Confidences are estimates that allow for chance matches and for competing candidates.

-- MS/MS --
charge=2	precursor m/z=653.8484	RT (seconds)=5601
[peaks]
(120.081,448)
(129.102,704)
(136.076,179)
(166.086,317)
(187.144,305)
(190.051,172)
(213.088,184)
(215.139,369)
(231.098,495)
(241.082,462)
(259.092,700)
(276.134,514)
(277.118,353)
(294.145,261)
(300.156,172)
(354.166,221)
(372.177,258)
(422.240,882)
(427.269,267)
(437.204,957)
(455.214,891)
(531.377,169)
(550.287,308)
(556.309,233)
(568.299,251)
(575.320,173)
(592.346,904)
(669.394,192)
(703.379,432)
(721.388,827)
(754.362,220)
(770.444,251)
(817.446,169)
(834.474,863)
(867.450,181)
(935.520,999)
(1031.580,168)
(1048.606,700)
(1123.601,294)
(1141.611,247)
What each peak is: y1 +F at 166.086; y2 +Q at 294.145; y3 +K at 422.240; y5 +GI at 592.346; y6 +E at 721.388; y7 +L at 834.474; y8 +T at 935.520; y9 +L at 1048.606; b2 +EE at 259.092; b3 +L at 372.177; b10 at 1141.611; y2-H2O at 276.134; y2-NH3 at 277.118; y5-NH3 at 575.320; y6-H2O at 703.379; y7-NH3 at 817.446; y9-NH3 at 1031.580; b2-H2O at 241.082; b3-H2O at 354.166; b4-H2O at 455.214; b5-H2O at 568.299; b7-H2O at 754.362; b8-H2O at 867.450; b10-H2O at 1123.601; a2 at 231.098; internal LT-CO at 187.144; internal LT at 215.139; internal LEG at 300.156; internal GIKQ at 427.269; F immonium at 120.081
Match: EELTLEGIKQF (prob. 99%)
Mods: none
Molecular formula: C59H95N13O20
Calculated mass: 1305.6816 Da
Intensity explained: 80%
Bonds covered: 8 of 10
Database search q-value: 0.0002
Protein: Eukaryotic initiation factor 4A-II (EIF4A2, Q14240)
Protein positions: 240-250
Observed mass: 1305.682 Da

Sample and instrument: Species: Homo sapiens. Recorded for this sample: material: primary tumor tissue (colon); clinical group: colorectal signet ring cell carcinoma; extract: HLA class I peptides (W6/32 immunoprecipitation). Measurement was carried out with no protease digestion. For these measurements the instrument was Orbitrap Ascend.